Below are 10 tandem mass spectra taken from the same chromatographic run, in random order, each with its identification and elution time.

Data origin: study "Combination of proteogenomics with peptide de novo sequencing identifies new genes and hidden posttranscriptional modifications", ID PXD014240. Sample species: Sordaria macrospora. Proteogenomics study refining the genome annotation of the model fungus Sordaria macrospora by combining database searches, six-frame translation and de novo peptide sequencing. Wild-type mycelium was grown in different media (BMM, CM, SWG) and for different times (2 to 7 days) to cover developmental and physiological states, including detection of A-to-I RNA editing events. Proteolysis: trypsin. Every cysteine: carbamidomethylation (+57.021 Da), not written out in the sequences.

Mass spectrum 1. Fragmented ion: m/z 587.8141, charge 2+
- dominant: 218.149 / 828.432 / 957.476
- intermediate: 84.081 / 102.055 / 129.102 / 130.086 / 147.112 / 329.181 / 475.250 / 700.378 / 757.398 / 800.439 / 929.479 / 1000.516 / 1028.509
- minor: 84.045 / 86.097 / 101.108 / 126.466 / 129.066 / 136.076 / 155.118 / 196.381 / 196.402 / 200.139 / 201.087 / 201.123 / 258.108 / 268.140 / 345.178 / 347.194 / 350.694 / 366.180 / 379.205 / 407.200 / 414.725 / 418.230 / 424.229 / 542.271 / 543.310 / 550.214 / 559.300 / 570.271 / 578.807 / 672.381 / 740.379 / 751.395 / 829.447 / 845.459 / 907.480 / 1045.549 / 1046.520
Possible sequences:
- (-17.03)-QRGVYLGAEAK (confidence 0.99)
Peaks accounted for:
  147.112 y1
  218.149 y2
  347.194 y3
  418.230 y4
  475.250 y5
  751.395 y7
  907.480 y9
  268.140 b2
  424.229 b4
  700.378 b6
  350.694 b6++
  757.398 b7
  379.205 b7++
  828.432 b8
  414.725 b8++
  957.476 b9
  1028.509 b10
  129.102 y1-H2O
  130.086 y1-NH3
  200.139 y2-H2O
  201.123 y2-NH3
  329.181 y3-H2O
  407.200 b4-NH3
  570.271 b5-NH3
  740.379 b7-NH3
  84.045 a1
  672.381 a6
  800.439 a8
  929.479 a9
  1000.516 a10
  578.807 precursor-H2O++
  129.066 internal-GA
  201.087 internal-AE
  258.108 internal-GAE
  84.081 immonium K-NH3
  86.097 immonium L/I
  101.108 immonium K
  102.055 immonium E
  136.076 immonium Y
RT (min): 27.0

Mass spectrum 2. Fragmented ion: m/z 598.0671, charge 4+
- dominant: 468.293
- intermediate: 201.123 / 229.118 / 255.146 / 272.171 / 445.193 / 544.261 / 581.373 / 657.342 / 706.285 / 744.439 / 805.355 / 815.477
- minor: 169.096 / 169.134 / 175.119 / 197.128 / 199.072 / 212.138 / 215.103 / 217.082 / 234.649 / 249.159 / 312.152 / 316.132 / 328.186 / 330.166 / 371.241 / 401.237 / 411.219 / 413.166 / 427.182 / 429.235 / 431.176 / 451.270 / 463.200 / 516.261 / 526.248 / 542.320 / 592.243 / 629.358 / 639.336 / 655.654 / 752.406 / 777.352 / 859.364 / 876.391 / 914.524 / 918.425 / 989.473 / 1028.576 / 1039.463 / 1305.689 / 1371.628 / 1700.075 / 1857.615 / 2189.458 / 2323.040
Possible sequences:
- DLTDVIIPAM(+15.99)FENVAYIPVPR (confidence 0.99)
Peaks accounted for:
  175.119 y1
  272.171 y2
  371.241 y3
  468.293 y4
  234.649 y4++
  581.373 y5
  744.439 y6
  815.477 y7
  1028.576 y9
  229.118 b2
  330.166 b3
  445.193 b4
  544.261 b5
  657.342 b6
  255.146 y2-NH3
  451.270 y4-NH3
  312.152 b3-H2O
  427.182 b4-H2O
  526.248 b5-H2O
  639.336 b6-H2O
  201.123 a2
  169.096 internal-PA
  169.134 internal-PV-CO
  197.128 internal-PV
  199.072 internal-TD-H2O
  215.103 internal-DV
  217.082 internal-TD
  316.132 internal-PAM(+15.99)
  328.186 internal-DVI
  429.235 internal-LTDV
  463.200 internal-PAM(+15.99)F
  592.243 internal-PAM(+15.99)FE
  706.285 internal-PAM(+15.99)FEN
RT (min): 114.3

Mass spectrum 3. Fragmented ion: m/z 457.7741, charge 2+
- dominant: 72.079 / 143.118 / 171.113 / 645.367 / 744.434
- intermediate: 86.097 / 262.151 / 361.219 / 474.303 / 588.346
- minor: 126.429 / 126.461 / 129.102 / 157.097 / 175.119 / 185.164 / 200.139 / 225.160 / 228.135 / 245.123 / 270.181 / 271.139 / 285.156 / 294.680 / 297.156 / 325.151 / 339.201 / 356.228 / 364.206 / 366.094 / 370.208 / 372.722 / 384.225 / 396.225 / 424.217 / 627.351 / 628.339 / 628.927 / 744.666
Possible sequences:
- GLVGNIVSR (confidence 0.99)
Peaks accounted for:
  175.119 y1
  262.151 y2
  361.219 y3
  474.303 y4
  588.346 y5
  294.680 y5++
  645.367 y6
  744.434 y7
  372.722 y7++
  171.113 b2
  270.181 b3
  245.123 y2-NH3
  627.351 y6-H2O
  628.339 y6-NH3
  364.206 y7-NH3++
  424.217 b5-NH3
  143.118 a2
  129.102 internal-VG-CO
  157.097 internal-VG
  200.139 internal-NI-CO
  228.135 internal-NI
  271.139 internal-VGN
  285.156 internal-GNI
  384.225 internal-LVGN
  72.079 immonium V
  86.097 immonium L/I
RT (min): 33.9

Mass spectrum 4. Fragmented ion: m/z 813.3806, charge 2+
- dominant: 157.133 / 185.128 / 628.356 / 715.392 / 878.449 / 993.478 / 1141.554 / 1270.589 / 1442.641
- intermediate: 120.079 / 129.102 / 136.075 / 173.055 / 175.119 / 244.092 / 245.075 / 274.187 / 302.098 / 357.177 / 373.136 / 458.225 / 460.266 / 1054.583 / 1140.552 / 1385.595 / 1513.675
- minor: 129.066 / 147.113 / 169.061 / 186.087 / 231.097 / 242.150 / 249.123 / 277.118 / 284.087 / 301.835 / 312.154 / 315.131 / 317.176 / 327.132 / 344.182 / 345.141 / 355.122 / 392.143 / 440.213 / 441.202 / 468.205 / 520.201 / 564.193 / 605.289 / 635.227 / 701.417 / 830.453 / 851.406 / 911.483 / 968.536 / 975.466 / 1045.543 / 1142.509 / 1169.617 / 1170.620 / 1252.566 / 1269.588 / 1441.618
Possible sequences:
- IAGDEFDYSPAWVR (confidence 0.99)
Peaks accounted for:
  175.119 y1
  274.187 y2
  460.266 y3
  628.356 y5
  715.392 y6
  878.449 y7
  993.478 y8
  1140.552 y9
  1269.588 y10
  185.128 b2
  242.150 b3
  357.177 b4
  975.466 y8-H2O
  1252.566 y10-NH3
  468.205 b5-H2O
  157.133 a2
  129.066 internal-AG
  173.055 internal-GD
  244.092 internal-AGD
  245.075 internal-DE
  249.123 internal-EF-CO
  277.118 internal-EF
  284.087 internal-GDE-H2O
  302.098 internal-GDE
  373.136 internal-AGDE
  392.143 internal-DEF
  120.079 immonium F
  136.075 immonium Y
RT (min): 65.7

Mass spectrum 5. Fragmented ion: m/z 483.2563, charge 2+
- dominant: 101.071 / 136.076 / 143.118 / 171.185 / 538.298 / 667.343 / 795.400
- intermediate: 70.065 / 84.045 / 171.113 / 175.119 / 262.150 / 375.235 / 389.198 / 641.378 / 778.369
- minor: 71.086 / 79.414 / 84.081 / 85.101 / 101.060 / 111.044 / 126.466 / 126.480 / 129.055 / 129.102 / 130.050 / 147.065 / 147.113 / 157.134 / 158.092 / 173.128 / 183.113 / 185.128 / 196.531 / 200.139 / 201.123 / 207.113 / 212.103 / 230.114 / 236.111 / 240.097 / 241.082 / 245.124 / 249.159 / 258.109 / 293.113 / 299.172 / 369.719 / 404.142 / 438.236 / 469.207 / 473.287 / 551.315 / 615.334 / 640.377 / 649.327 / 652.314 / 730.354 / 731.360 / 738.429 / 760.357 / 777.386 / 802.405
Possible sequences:
- GLQEYISR (confidence 0.99)
Peaks accounted for:
  175.119 y1
  262.150 y2
  375.235 y3
  538.298 y4
  667.343 y5
  795.400 y6
  171.113 b2
  299.172 b3
  158.092 y1-NH3
  245.124 y2-NH3
  649.327 y5-H2O
  777.386 y6-H2O
  778.369 y6-NH3
  389.198 y6-H2O++
  143.118 a2
  173.128 internal-IS-CO
  183.113 internal-IS-H2O
  201.123 internal-IS
  230.114 internal-QE-CO
  240.097 internal-QE-H2O
  258.109 internal-QE
  293.113 internal-EY
  84.045 immonium E-H2O
  101.071 immonium Q
  136.076 immonium Y
RT (min): 31.6

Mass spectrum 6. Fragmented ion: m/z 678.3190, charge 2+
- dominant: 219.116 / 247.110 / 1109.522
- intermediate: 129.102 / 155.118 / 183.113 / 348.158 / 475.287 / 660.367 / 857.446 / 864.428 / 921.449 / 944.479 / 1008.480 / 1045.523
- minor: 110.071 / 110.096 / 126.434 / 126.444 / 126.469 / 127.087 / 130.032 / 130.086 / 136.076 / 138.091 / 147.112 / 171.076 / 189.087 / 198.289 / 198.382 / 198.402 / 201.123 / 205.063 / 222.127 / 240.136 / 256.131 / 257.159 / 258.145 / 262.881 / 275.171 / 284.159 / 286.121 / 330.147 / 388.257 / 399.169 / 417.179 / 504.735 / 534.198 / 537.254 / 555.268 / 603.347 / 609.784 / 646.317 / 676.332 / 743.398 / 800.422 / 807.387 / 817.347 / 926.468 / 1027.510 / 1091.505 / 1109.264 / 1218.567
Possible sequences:
- M(+15.99)VTSGGM(+15.99)GQSLQK (confidence 0.99)
Peaks accounted for:
  147.112 y1
  275.171 y2
  388.257 y3
  475.287 y4
  603.347 y5
  660.367 y6
  864.428 y8
  921.449 y9
  1008.480 y10
  504.735 y10++
  1109.522 y11
  555.268 y11++
  247.110 b2
  348.158 b3
  129.102 y1-H2O
  130.086 y1-NH3
  257.159 y2-H2O
  258.145 y2-NH3
  800.422 y8-CH4SO
  857.446 y9-CH4SO
  944.479 y10-CH4SO
  1045.523 y11-CH4SO
  1091.505 y11-H2O
  183.113 b2-CH4SO
  284.159 b3-CH4SO
  330.147 b3-H2O
  417.179 b4-H2O
  817.347 b9-CH4SO
  219.116 a2
  646.317 precursor-CH4SO++
  171.076 internal-TS-H2O
  189.087 internal-TS
  201.123 internal-VT
  205.063 internal-GM(+15.99)
RT (min): 13.3

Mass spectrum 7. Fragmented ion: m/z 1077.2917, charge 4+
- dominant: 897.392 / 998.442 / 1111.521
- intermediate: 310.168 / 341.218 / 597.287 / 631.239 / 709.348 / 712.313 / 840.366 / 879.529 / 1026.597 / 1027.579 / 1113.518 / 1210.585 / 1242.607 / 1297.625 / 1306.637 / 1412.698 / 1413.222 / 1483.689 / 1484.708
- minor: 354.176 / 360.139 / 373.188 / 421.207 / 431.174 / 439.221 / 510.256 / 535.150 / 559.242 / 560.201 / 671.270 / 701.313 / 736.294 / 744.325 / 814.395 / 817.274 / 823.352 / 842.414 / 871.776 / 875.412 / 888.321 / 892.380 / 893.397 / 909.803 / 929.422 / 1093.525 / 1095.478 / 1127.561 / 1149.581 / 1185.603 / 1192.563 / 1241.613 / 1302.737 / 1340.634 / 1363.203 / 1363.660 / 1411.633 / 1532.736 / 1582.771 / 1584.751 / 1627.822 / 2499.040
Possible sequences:
- TEEAQAALDQALKKEPGFADAIANQLVWSVITGQDSAEYK (confidence 0.99)
Peaks accounted for:
  439.221 y3
  510.256 y4
  597.287 y5
  712.313 y6
  840.366 y7
  897.392 y8
  998.442 y9
  1111.521 y10
  1210.585 y11
  1297.625 y12
  1483.689 y13
  1582.771 y14
  360.139 b3
  431.174 b4
  559.242 b5
  701.313 b7
  814.395 b8
  929.422 b9
  1241.613 b12
  1149.581 b22++
  421.207 y3-H2O
  823.352 y7-NH3
  1093.525 y10-H2O
  1192.563 y11-H2O
  341.218 internal-QLV
  373.188 internal-VWS
RT (min): 103.5

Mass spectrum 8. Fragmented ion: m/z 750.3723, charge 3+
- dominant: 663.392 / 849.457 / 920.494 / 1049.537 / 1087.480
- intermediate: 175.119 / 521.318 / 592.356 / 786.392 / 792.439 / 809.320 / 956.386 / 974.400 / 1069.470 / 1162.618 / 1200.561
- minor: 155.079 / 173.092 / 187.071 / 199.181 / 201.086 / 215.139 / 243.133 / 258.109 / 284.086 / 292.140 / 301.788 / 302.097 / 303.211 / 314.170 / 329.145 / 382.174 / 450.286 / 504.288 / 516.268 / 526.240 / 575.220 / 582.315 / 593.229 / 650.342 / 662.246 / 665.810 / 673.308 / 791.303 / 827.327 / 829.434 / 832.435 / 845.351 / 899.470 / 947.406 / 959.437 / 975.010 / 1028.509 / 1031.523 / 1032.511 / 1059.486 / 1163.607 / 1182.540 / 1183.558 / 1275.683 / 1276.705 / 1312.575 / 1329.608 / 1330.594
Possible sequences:
- EGDPGHSFFLLEAGEAAAFKR (confidence 0.99)
Peaks accounted for:
  175.119 y1
  303.211 y2
  450.286 y3
  521.318 y4
  592.356 y5
  663.392 y6
  792.439 y7
  849.457 y8
  920.494 y9
  1049.537 y10
  1162.618 y11
  187.071 b2
  302.097 b3
  593.229 b6
  827.327 b8
  974.400 b9
  1087.480 b10
  1200.561 b11
  1329.608 b12
  504.288 y4-NH3
  832.435 y8-NH3
  1031.523 y10-H2O
  1032.511 y10-NH3
  516.268 y10-H2O++
  284.086 b3-H2O
  575.220 b6-H2O
  662.246 b7-H2O
  809.320 b8-H2O
  956.386 b9-H2O
  1069.470 b10-H2O
  1182.540 b11-H2O
  1059.486 a10
  173.092 internal-EA-CO
  201.086 internal-EA
  215.139 internal-LE-CO
  243.133 internal-LE
  258.109 internal-EAG
  292.140 internal-PGH
  314.170 internal-LEA
  329.145 internal-AGEA
  382.174 internal-SFF
  526.240 internal-PGHSF
  673.308 internal-PGHSFF
RT (min): 67.8

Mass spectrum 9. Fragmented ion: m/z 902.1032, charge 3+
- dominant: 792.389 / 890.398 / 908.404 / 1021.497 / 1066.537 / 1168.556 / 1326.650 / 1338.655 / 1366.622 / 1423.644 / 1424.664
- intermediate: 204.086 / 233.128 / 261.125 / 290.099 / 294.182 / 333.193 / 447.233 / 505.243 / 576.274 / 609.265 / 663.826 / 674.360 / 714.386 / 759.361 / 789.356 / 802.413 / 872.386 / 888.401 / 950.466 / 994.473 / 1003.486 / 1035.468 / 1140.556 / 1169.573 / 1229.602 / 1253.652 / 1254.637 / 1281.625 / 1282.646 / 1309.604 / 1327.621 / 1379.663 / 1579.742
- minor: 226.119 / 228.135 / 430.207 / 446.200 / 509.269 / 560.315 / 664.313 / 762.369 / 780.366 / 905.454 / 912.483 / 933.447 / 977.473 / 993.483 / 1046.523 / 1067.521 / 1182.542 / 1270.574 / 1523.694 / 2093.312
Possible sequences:
- RSSDYPTTIFIGPSFFESYNTFK (confidence 0.99)
Peaks accounted for:
  294.182 y2
  509.269 y4
  759.361 y6
  888.401 y7
  1035.468 y8
  1182.542 y9
  1366.622 y11
  1423.644 y12
  446.200 b4
  609.265 b5
  908.404 b8
  1021.497 b9
  1168.556 b10
  1281.625 b11
  1338.655 b12
  789.356 b7-H2O
  890.398 b8-H2O
  1003.486 b9-H2O
  576.274 b10-NH3++
  1270.574 b22-H2O++
  1140.556 a10
  1253.652 a11
  290.099 internal-SSD
Likely also present: ATANFAGFGLIDSNPYYTQNLNWK, charge 3, m/z 902.44; its peaks: y2 333.193, y3 447.233, y4 560.315, y5 674.360, b8 780.366, y6 802.413, b10 950.466
RT (min): 88.5

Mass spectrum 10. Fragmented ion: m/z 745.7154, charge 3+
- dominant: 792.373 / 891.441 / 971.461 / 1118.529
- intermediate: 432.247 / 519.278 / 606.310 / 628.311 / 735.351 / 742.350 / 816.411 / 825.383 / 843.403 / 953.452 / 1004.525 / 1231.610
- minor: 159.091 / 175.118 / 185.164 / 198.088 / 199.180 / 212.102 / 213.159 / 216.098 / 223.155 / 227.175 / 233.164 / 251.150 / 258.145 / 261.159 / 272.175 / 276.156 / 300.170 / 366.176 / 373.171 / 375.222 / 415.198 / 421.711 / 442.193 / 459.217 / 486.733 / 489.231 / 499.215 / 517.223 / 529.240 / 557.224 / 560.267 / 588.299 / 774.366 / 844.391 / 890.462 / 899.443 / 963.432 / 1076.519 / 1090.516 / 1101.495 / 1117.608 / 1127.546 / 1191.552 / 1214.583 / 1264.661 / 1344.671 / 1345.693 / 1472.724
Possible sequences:
- HLDYVNTQFLLVGESSGVEK (confidence 0.99)
Peaks accounted for:
  276.156 y2
  375.222 y3
  432.247 y4
  519.278 y5
  606.310 y6
  735.351 y7
  792.373 y8
  891.441 y9
  1004.525 y10
  1117.608 y11
  1264.661 y12
  251.150 b2
  366.176 b3
  529.240 b4
  628.311 b5
  742.350 b6
  843.403 b7
  971.461 b8
  1118.529 b9
  1231.610 b10
  1344.671 b11
  258.145 y2-H2O
  588.299 y6-H2O
  774.366 y8-H2O
  825.383 b7-H2O
  953.452 b8-H2O
  1101.495 b9-NH3
  1214.583 b10-NH3
  223.155 a2
  185.164 internal-LV-CO
  198.088 internal-NT-H2O
  199.180 internal-LL-CO
  213.159 internal-LV
  216.098 internal-NT
  227.175 internal-LL
  233.164 internal-FL-CO
  261.159 internal-FL
  373.171 internal-VGES
RT (min): 67.2